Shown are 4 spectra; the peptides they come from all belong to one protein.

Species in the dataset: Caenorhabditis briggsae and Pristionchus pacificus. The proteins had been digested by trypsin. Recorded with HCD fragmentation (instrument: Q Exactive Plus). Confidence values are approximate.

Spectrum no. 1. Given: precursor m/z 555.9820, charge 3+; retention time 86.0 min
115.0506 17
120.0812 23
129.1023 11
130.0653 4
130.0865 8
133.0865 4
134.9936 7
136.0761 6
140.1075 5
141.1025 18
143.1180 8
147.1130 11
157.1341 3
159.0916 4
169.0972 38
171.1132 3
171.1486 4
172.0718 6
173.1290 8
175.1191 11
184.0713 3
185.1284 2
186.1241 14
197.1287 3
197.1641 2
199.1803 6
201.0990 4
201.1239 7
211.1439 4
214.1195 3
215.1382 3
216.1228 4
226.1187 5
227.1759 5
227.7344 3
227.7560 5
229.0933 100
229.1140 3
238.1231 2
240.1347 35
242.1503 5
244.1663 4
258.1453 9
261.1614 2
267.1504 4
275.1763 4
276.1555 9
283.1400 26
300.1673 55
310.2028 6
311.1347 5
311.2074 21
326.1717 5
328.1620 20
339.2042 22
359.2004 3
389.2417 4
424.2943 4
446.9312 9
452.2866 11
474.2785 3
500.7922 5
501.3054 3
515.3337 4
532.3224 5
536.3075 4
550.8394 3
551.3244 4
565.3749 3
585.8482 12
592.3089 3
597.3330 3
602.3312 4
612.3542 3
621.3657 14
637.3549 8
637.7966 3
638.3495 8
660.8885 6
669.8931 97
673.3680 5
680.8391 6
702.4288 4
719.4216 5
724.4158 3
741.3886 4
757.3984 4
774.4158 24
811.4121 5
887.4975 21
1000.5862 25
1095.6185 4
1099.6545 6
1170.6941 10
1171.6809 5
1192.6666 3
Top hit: GGNVPAAVLLHTFIEK
Conf.: 0.99
Fragment matches:
ion	m/z
b3+	229.0933
y12++	669.8931
a4+	300.1673
int PA	169.0972
int PAA	240.1347
y8+	1000.5862
y6+	774.4158
imm F	120.0812
int VPAA	339.2042
y7+	887.4975
b4+	328.1620
int PA-CO	141.1025
b2+	115.0506
y11++	621.3657
int NV-CO	186.1241
y10++	585.8482
int PAAVL	452.2866
y1+	147.1130
y1-H2O+	129.1023
y10+	1170.6941
y2+	276.1555
y2-H2O+	258.1453
y1-NH3+	130.0865
y5+	637.3549
int AV-CO	143.1180
int GN	172.0718
int LL-CO	199.1803
y12-H2O++	660.8885
y9+	1099.6545
y8++	500.7922
b4-NH3+	311.1347
int LL	227.1759
y13++	719.4216
int AAV	242.1503
a3+	201.0990
y4+	536.3075
y3+	389.2417
int PAAVLL	565.3749
int VP	197.1287
int AV	171.1132
int NV	214.1195
y11-H2O++	612.3542
int FI	261.1614

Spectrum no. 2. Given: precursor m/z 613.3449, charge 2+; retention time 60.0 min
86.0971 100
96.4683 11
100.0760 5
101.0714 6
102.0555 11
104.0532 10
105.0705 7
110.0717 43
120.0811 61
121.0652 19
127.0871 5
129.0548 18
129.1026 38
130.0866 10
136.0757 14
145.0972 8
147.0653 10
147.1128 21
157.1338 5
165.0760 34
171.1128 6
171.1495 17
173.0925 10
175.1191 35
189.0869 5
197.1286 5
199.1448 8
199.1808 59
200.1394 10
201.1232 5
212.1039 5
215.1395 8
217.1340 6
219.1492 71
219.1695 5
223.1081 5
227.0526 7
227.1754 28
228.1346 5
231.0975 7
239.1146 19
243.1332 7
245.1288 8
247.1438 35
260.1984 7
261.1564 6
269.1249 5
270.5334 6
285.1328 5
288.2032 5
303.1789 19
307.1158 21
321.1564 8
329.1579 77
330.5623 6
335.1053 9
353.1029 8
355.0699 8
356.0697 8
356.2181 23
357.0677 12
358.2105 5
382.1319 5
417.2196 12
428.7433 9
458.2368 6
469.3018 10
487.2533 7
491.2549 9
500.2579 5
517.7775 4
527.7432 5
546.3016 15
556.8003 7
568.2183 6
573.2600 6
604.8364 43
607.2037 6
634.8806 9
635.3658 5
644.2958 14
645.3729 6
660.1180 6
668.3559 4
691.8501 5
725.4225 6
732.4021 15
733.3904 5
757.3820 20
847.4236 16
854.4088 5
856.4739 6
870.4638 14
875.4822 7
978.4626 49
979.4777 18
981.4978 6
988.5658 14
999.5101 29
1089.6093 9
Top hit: LIEILADSHSK
Conf.: 0.99
Fragment matches:
ion	m/z
imm L/I	86.0971
a2+	199.1808
imm H	110.0717
y1-H2O+	129.1026
y9+	999.5101
b2+	227.1754
b3+	356.2181
y1+	147.1128
y7+	757.3820
y6+	644.2958
y8+	870.4638
imm E	102.0555
b4+	469.3018
y1-NH3+	130.0866
y9-H2O++	491.2549
y10++	556.8003
y9-H2O+	981.4978
y4+	458.2368
y5+	573.2600
y9++	500.2579

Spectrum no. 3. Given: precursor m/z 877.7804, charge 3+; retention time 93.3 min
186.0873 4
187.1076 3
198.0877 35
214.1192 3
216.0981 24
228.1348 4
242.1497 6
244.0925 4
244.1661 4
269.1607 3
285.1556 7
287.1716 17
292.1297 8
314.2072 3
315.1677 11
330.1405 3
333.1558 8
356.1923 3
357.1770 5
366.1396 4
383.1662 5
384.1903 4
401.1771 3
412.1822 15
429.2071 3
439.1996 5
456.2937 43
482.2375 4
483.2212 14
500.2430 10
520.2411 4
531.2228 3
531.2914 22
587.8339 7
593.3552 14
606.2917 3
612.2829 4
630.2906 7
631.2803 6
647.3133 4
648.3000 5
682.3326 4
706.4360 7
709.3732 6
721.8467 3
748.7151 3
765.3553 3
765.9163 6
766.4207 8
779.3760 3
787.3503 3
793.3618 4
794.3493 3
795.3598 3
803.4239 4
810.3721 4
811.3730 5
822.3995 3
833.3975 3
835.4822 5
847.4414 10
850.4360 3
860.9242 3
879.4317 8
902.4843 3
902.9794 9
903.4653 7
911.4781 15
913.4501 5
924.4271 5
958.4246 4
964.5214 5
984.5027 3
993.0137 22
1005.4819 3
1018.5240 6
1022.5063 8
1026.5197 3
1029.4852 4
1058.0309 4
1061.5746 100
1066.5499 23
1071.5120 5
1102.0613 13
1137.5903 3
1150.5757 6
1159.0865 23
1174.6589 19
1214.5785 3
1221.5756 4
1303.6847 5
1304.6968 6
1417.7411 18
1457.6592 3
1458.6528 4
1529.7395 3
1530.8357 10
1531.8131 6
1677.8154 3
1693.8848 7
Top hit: GSAVNAFYQYLNELPEELHPAIR
Conf.: 0.99
Fragment matches:
ion	m/z
y9+	1061.5746
y4+	456.2937
b3-H2O+	198.0877
b3+	216.0981
y19++	1159.0865
y17++	1066.5499
y16++	993.0137
y9++	531.2914
y10+	1174.6589
y12+	1417.7411
a4+	287.1716
y15++	911.4781
b5-NH3+	412.1822
y5+	593.3552
b6-NH3+	483.2212
y18++	1102.0613
b4+	315.1677
y14++	847.4414
b6+	500.2430
y13+	1530.8357
y15-NH3++	902.9794
int YQ	292.1297
int NAF	333.1558
y13++ isotope	766.4207
y14+	1693.8848
b7-NH3+	630.2906
int AVN	285.1556
y10++	587.8339
y6+	706.4360
y11+ isotope	1304.6968
y19-NH3++	1150.5757
y12++	709.3732
y13++	765.9163
y11+	1303.6847
y7+	835.4822
int LNE	357.1770
int FYQ	439.1996
y8+	964.5214
b8+	810.3721
int YLNE	520.2411
b6-H2O+	482.2375
y17-NH3++	1058.0309
b7+	647.3133
int LN	228.1348
b13+ isotope	1458.6528
int NA	186.0873
int NE	244.0925
b8-NH3+	793.3618
b11+	1214.5785
int PEELH	606.2917
b13+	1457.6592
int VN	214.1192
y16-NH3++	984.5027
int AVNA	356.1923
y15-H2O++	902.4843
b5+	429.2071

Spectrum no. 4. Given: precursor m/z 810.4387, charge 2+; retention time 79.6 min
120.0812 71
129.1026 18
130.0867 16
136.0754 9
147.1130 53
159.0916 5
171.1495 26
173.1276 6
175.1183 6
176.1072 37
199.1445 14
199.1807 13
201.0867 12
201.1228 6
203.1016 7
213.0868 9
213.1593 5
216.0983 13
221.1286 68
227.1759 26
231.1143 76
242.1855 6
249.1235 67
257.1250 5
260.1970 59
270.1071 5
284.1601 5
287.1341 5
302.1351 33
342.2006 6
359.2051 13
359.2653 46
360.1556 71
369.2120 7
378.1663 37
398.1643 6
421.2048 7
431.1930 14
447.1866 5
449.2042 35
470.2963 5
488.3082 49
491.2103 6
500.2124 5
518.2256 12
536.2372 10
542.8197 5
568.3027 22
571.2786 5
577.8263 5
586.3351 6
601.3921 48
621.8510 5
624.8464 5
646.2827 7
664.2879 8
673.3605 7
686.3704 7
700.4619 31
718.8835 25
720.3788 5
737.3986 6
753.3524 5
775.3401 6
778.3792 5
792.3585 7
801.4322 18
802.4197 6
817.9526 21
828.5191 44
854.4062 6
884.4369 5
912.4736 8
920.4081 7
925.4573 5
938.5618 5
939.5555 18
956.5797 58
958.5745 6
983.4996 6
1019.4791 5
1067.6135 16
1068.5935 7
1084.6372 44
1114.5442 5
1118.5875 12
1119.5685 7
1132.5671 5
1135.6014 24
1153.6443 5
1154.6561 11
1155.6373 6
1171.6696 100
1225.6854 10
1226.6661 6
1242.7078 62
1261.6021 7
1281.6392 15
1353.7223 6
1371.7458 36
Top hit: FTEASQQQVLEVLK
Conf.: 0.99
Fragment matches:
ion	m/z
y10+	1171.6696
b2-H2O+	231.1143
imm F	120.0812
b3-H2O+	360.1556
a2+	221.1286
b2+	249.1235
y11+	1242.7078
y2+	260.1970
y8+	956.5797
y1+	147.1130
y4+	488.3082
y5+	601.3921
y3+	359.2653
y7+	828.5191
y9+	1084.6372
b3+	378.1663
y12+	1371.7458
b4+	449.2042
int TEA	302.1351
y6+	700.4619
y1-H2O+	129.1026
parent-H2O++	801.4322
y8-NH3+	939.5555
y1-NH3+	130.0867
y9-NH3+	1067.6135
b4-H2O+	431.1930
int SQ	216.0983
b5-H2O+	518.2256
int EA	201.0867
y11-NH3+	1225.6854
b5+	536.2372
b6+	664.2879
b6-H2O+	646.2827
b8+	920.4081
b7+	792.3585
b11+	1261.6021
y12++	686.3704
y10++	586.3351
int VLE	342.2006
y2-H2O+	242.1855
y12-H2O+	1353.7223
b9+	1019.4791
int QQ	257.1250
y10-H2O+	1153.6443
y11++	621.8510
b10+	1132.5671
y4-H2O+	470.2963
y8-H2O+	938.5618
y10-NH3++	577.8263
b10-H2O+	1114.5442
int ASQ	287.1341
int VL	213.1593
y9++	542.8197

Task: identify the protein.
Gcn-1 (WBGene00092102, A0A2A6BR36, Pristionchus pacificus).